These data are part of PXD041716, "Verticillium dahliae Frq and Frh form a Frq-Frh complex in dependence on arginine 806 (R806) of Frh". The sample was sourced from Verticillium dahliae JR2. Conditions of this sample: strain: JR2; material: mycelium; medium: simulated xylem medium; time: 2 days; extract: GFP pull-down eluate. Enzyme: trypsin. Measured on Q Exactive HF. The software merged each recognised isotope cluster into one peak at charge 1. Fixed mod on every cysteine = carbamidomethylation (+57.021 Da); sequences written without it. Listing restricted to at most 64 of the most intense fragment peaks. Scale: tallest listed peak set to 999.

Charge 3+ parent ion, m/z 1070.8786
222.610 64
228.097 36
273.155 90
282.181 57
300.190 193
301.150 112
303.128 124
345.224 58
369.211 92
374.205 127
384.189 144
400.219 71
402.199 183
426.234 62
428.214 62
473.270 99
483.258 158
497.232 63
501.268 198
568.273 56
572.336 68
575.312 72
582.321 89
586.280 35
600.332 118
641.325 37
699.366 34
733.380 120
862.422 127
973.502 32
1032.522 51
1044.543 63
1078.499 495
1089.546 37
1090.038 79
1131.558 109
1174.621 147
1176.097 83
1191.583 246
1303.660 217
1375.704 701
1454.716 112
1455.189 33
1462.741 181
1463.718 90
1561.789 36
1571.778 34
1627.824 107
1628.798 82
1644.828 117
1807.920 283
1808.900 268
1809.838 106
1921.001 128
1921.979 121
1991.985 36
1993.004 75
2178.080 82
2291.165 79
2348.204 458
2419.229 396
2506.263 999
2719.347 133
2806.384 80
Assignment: none found
Measured neutral mass: 3209.614 Da